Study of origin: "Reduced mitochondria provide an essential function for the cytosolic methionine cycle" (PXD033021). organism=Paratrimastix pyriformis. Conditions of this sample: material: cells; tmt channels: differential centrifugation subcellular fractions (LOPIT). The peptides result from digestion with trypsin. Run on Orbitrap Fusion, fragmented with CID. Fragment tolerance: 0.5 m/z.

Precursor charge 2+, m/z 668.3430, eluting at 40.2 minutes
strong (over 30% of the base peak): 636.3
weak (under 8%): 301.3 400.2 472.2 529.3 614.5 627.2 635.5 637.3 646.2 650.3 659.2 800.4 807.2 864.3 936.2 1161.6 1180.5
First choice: [+229.1629]-AVESM[+15.9949]TPAER
Assignment confidence: good, 90%
Elemental formula: C52[13C]4H95N14[15N]O20S; Share of listed intensity explained: 7%; Cleavages seen: 3 of 9; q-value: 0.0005; Species: Paratrimastix pyriformis; Measured neutral mass: 1334.671 Da; Stretches of unproven order: A1-E3, S4-T6, P7-E9
Peaks accounted for: 472.2 y4; 529.3 b3; 1161.6 b9; 659.2 p-H2O++